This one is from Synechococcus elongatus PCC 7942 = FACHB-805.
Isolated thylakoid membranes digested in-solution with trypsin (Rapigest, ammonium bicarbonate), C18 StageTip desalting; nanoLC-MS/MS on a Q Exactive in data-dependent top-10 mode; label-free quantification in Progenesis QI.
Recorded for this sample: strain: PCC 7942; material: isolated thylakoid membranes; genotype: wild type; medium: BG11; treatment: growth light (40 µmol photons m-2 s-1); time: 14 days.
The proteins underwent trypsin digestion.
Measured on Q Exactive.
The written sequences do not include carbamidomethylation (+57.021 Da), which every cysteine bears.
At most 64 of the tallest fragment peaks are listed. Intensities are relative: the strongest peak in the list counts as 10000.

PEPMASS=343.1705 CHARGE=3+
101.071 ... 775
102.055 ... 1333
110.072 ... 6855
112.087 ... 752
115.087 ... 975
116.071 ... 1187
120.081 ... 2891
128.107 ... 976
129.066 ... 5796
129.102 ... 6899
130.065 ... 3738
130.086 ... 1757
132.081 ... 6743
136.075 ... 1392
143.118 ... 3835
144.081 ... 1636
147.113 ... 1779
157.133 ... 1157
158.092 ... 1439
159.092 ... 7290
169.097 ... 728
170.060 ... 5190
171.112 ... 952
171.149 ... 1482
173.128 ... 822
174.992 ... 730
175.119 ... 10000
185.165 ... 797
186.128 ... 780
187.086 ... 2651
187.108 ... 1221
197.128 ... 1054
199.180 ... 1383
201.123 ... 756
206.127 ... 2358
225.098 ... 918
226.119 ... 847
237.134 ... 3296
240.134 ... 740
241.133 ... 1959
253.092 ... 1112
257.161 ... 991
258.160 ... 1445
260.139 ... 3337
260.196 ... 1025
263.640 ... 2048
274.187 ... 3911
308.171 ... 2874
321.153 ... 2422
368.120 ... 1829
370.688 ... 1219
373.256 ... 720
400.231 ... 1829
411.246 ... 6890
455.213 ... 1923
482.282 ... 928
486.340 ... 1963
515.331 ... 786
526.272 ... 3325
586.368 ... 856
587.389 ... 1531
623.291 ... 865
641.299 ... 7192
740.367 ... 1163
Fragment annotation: y1 = 175.119 | y2 = 274.187 | y3 = 411.246 | y3^2+ = 206.127 | y4 = 526.272 | y4^2+ = 263.640 | y5 = 641.299 | y5^2+ = 321.153 | y6 = 740.367 | y6^2+ = 370.688 | y1-NH3 = 158.092 | y2-NH3 = 257.161 | y5-H2O = 623.291 | y7-NH3^2+ = 455.213 | a2 = 260.139 | int. DH-CO = 225.098 | int. HV = 237.134 | int. DH = 253.092 | int. DDH = 368.120 | H immonium = 110.072 | R-NH3 immonium = 112.087 | W immonium = 159.092
Candidates:
1) TWVDDHVR (prob. 0.99)
PTMs: none | Molecular formula: C45H66N14O14 | Calculated monoisotopic mass: 1026.4883 Da | Bond coverage: 6 of 7 | Order not shown by the fragments: T1-W2